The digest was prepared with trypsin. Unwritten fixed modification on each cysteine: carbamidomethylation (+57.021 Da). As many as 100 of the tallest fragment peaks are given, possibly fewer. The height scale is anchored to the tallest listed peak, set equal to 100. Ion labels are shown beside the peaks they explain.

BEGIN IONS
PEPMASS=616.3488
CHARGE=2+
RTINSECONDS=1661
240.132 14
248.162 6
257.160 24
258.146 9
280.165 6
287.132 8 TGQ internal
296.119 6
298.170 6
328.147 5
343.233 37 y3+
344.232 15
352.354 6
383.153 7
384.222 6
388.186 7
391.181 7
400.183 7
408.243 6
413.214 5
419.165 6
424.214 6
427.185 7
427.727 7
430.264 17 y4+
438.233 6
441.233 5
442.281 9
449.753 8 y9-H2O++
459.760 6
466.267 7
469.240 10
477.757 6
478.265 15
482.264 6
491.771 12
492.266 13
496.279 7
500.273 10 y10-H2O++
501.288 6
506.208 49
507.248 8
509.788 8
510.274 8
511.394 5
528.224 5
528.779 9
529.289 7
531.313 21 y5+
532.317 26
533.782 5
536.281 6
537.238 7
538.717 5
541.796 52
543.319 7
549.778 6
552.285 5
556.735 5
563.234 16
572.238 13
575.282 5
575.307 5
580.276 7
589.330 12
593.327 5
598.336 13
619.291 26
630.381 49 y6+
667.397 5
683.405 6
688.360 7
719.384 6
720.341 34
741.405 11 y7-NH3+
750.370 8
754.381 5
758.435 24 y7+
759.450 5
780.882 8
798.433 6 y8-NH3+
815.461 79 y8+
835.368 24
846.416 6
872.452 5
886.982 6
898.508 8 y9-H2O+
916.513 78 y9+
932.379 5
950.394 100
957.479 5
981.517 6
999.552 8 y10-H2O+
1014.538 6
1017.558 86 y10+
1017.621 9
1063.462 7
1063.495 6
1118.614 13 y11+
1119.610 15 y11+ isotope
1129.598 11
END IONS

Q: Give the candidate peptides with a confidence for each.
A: LTTTGQVTSPVK (confidence 0.99)